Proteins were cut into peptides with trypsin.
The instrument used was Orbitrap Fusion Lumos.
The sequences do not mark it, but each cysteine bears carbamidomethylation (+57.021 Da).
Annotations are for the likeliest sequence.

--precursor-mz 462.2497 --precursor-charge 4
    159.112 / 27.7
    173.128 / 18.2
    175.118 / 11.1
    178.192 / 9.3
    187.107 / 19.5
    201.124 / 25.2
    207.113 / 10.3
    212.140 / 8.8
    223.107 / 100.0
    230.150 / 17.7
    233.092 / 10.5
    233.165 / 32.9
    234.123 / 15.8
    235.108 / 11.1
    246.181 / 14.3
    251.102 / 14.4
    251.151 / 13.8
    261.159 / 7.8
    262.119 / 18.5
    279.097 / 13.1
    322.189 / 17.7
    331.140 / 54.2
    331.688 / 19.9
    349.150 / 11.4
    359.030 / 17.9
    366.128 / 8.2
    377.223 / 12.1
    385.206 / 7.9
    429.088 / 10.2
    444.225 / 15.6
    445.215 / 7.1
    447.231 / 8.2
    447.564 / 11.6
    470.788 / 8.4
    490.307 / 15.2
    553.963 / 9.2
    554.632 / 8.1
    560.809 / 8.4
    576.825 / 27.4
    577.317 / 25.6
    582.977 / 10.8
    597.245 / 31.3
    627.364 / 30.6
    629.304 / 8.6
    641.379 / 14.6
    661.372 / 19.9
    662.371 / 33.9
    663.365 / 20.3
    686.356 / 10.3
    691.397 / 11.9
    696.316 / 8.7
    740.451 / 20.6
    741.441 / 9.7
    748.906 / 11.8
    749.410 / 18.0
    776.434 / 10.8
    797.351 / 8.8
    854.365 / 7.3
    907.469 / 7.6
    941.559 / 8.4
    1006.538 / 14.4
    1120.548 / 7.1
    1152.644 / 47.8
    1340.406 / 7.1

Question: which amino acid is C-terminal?
The residue is lysine (K).

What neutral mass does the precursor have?
Evaluating 4 × (m/z − 1.00728) gives 1844.970 Da.

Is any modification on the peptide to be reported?
No reportable modification.

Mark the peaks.
y2 +VK (246.18); y3 +M (377.22); y4 +L (490.31); y5 +H (627.36); y6 +L (740.45); y8++ +SL (470.79); y10 +PD (1152.64); y10++ (576.83); y12++ +TK (691.40); y13++ +D (748.91); y14+++ +Y (553.96); y15+++ +S (582.98); b2 +VS (187.11); a2 (159.11); internal SYD (366.13); y13++ 13C (749.41)

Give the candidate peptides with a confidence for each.
VSYDTKPDSLLHLMVK (99%)

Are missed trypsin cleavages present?
Missed sites: 0.